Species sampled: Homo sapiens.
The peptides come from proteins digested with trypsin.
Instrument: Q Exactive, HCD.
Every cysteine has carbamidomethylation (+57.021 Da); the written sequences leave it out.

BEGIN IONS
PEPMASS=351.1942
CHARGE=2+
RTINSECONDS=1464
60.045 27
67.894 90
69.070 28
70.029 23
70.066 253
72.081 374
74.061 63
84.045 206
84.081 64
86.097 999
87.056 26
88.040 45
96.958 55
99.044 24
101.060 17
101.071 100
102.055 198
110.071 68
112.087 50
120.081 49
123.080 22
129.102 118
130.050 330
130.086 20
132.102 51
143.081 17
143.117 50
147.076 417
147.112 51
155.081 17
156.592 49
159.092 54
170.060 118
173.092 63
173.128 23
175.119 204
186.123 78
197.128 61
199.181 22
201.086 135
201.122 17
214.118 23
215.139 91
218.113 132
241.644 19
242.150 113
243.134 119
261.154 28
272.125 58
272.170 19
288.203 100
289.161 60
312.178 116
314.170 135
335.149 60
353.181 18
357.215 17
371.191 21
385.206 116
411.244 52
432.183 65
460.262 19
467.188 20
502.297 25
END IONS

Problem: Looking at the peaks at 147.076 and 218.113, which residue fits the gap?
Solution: Delta = 71.037; match: alanine (A) (residue mass 71.037).

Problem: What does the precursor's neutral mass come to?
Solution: Multiplying (m/z − 1.00728) by 2 gives a neutral mass of 700.374 Da.

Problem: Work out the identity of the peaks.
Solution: y_1 +Q (147.076), y_2 +A (218.113), b_2 +LE (243.134), b_3 +A (314.170), b_4 +A (385.206), y_1-NH3 (130.050), y_2-NH3 (201.086), y_4-NH3 (371.191), a_2 (215.139), a_4 (357.215), internal AA (143.081), internal AAV (242.150), internal EAA (272.125), immonium V (72.081), immonium E-H2O (84.045), immonium L/I (86.097), immonium Q (101.071), immonium E (102.055)

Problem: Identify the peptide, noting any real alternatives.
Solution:
  LEAAVAQ [highly likely, 95%]

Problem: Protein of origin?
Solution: Keratin, type II cuticular Hb3 (KRT83, P78385), residues 351 to 357; the same sequence is also encoded elsewhere (other genes: 3).

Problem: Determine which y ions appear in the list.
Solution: y1 and y2.

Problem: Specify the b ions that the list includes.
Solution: b2, b3 and b4.